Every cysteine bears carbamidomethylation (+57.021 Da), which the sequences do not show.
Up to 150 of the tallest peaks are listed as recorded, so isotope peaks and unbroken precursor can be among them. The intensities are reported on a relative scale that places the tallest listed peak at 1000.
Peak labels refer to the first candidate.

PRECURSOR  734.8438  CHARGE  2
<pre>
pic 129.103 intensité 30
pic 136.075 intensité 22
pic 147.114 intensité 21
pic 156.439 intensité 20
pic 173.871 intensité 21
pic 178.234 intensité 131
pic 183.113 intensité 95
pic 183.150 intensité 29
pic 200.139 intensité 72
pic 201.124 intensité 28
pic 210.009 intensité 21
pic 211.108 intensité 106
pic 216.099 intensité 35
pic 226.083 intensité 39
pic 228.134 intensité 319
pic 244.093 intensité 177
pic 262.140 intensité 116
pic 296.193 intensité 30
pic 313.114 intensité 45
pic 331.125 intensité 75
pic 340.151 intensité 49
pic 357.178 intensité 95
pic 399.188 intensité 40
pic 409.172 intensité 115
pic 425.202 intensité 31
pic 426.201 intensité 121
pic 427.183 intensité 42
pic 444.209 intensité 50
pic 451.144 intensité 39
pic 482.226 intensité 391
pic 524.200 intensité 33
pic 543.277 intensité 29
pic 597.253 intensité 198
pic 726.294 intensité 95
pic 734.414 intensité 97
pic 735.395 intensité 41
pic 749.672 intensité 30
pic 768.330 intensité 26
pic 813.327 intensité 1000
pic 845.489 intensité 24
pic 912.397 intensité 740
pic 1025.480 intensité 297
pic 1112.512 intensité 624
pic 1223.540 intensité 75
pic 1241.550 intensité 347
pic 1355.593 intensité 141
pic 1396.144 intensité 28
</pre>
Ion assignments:
m/z 813.327: y7
m/z 912.397: y8
m/z 1112.512: y10
m/z 482.226: y4
m/z 1241.550: y11
m/z 228.134: b2
m/z 1025.480: y9
m/z 597.253: y5
m/z 244.093: int. NE
m/z 1355.593: y12
m/z 426.201: b4-H2O
m/z 262.140: y2
m/z 211.108: b2-NH3
m/z 357.178: b3
m/z 183.113: int. SL-H2O
m/z 726.294: y6
m/z 1223.540: y11-H2O
m/z 331.125: int. NES
m/z 200.139: a2
m/z 444.209: b4
m/z 340.151: b3-NH3
m/z 313.114: int. NES-H2O
m/z 427.183: b4-NH3
m/z 451.144: int. DGYD
m/z 226.083: int. NE-H2O
m/z 216.099: int. NE-CO
m/z 425.202: y3
m/z 129.103: y1-H2O
m/z 201.124: int. SL
m/z 136.075: immonium Y
m/z 147.114: y1
Putative IDs:
1. INESLVSEDGYDK (prob. 0.99)
Mods: none; Calculated mass: 1467.6729 Da; Share of listed intensity explained: 89%; Bonds covered: 12 of 12; Protein: Nibrin (LOC113492170, A0A7E5VAK5); Protein positions: 356-368; Observed mass: 1467.673 Da

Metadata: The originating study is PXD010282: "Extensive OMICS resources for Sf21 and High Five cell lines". Species listed for the study: Spodoptera frugiperda and Trichoplusia ni. Sample details: strain: High Five; material: cells; extract: tryptic peptides, high pH reversed-phase prefractionated; method: MaxQuant Andromeda peak list, HCD FTMS. For digestion, trypsin was used. The peak lists were processed by MaxQuant, which moves fragments of known charge to their 1+ m/z.